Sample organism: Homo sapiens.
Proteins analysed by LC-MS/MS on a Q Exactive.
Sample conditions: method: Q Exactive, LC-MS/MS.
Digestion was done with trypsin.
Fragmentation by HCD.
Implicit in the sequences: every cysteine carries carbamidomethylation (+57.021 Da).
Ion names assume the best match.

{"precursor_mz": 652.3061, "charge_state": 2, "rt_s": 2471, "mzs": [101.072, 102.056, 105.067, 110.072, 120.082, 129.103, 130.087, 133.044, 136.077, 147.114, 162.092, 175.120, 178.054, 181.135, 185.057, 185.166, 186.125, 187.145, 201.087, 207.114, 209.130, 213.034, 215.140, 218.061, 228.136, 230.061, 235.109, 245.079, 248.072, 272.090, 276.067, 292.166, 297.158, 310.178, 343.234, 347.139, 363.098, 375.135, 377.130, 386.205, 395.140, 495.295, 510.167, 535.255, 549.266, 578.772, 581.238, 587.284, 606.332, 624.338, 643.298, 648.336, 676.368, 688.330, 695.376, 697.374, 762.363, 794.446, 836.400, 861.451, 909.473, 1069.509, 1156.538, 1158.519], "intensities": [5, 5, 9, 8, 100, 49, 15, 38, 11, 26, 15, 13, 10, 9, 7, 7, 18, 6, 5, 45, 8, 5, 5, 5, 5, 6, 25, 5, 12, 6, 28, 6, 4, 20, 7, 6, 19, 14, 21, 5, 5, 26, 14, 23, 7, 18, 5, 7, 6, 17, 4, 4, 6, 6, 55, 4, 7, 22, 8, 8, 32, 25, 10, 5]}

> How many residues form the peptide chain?
The peptide is 11 residues long.

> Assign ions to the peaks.
120.08 is immonium F, 695.38 is y6, 129.10 is y1-H2O, 207.11 is a2, 133.04 is immonium C(cam), 909.47 is y8, 276.07 is internal CD, 495.30 is y4, 147.11 is y1, 1069.51 is y9, 235.11 is b2, 535.26 is y9^2, 794.45 is y7, 377.13 is b3-H2O, 310.18 is y2, 363.10 is internal SCD, 578.77 is y10^2, 186.13 is internal GK, 624.34 is y5, 130.09 is y1-NH3, 510.17 is b4, 375.14 is internal CDV, 248.07 is internal SC, 136.08 is immonium Y, 1156.54 is y10, 230.06 is internal SC-H2O, 606.33 is y5-H2O, 292.17 is y2-H2O, 201.09 is internal AE, 395.14 is b3, 386.21 is internal AEGK, 102.06 is immonium E, 643.30 is prec-H2O^2

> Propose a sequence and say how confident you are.
FSCDVAEGKYK
Posterior probability: 99%

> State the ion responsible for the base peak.
The peak at m/z 120.082 comes from immonium F, that is, the immonium ion of phenylalanine.

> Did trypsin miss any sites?
Missed cleavages: 1; C-terminal to K9.

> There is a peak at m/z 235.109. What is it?
The peak at m/z 235.109 is assigned to b2, which represents the first 2 residues (FS), charge 1+.